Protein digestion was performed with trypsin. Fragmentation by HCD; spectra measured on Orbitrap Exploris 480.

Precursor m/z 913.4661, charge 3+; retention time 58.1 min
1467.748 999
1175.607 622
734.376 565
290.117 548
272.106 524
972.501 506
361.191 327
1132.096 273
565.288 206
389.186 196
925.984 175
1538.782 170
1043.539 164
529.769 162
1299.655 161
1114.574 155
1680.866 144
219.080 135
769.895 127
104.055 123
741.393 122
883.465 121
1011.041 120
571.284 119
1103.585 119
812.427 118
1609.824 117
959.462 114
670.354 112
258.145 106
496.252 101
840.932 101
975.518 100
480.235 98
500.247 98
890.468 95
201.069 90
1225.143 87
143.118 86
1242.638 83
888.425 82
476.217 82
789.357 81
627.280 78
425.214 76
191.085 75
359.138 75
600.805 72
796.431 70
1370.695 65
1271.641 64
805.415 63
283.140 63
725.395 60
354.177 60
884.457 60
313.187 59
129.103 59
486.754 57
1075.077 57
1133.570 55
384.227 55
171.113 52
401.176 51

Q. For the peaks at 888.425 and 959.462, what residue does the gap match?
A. Here the gap is 71.037, a match for alanine (A) with its residue mass of 71.037.

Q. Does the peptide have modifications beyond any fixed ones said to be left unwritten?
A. Nope.

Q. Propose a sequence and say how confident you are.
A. MSAVSGGGAAVAVAAAPAGGAAAPAAEAKEEK
Reliability: 99%
Alternatives: none close

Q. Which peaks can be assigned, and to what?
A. imm. M (104.055), y1-H2O (129.103), internal AV-CO (143.118), internal AV (171.113), a2 (191.085), b2-H2O (201.069), b2 (219.080), y2-H2O (258.145), b3-H2O (272.106), internal PAGG (283.140), b3 (290.117), internal AAVA (313.187), internal PAGGA (354.177), a4 (361.191), b4 (389.186), internal PAGGAA (425.214), b5 (476.217), y9^2+ (486.754), y16^2+ (734.376), y17^2+ (769.895), b10 (789.357), y18^2+ (805.415), y19^2+ (840.932), b11 (888.425), y20^2+ (890.468), y21^2+ (925.984), b12 (959.462), y9 (972.501), y22^2+ (975.518), y23^2+ (1011.041), y10 (1043.539), y25^2+ (1075.077), y26^2+ (1103.585), y11 (1114.574), y27^2+ (1132.096), y28^2+ (1175.607), y29^2+ (1225.143), y13 (1242.638), b16 (1271.641), y14 (1299.655), y15 (1370.695), y16 (1467.748), y17 (1538.782), y18 (1609.824), y19 (1680.866)

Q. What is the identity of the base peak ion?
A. The m/z 1467.748 peak is y16, meaning the last 16 residues (PAGGAAAPAAEAKEEK), charge 1+.

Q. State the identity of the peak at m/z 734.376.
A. That's y16^2+ at m/z 734.376, in other words the last 16 residues (PAGGAAAPAAEAKEEK), charge 2+.

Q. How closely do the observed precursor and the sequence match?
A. Computed m/z 913.4641, giving +2.2 ppm error.

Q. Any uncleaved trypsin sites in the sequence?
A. The number of missed sites is 1: after K29.